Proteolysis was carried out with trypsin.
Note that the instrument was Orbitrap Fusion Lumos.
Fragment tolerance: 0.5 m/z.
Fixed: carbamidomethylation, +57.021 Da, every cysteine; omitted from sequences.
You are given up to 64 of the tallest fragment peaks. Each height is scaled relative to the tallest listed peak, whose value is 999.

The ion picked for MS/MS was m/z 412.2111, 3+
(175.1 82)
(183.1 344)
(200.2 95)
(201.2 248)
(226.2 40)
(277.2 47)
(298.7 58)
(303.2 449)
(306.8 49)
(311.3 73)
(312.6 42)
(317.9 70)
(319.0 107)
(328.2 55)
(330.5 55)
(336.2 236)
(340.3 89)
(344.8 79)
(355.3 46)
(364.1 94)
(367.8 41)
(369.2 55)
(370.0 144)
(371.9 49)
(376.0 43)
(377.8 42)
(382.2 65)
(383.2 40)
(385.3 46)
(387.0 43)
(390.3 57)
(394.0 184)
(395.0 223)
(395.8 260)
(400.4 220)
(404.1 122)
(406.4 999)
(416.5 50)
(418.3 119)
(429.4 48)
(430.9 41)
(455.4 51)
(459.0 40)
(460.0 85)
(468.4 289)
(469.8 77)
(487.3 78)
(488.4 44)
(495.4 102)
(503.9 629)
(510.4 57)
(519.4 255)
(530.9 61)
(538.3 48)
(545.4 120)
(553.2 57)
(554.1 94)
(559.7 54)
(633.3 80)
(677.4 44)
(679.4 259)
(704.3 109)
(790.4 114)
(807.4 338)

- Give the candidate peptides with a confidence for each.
  EVAKQCTDKR
Certainty: secure, 99%
Other contenders: none

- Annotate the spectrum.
  175.1 (y1), 201.2 (a2), 303.2 (y2), 336.2 (y8 3+), 340.3 (y5 2+), 406.4 (parent-H2O 3+), 418.3 (y3), 468.4 (y7 2+), 503.9 (y8 2+), 519.4 (y4), 530.9 (b9 2+), 538.3 (b5-H2O), 679.4 (y5), 790.4 (y6-NH3), 807.4 (y6)

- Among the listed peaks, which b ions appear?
  b9.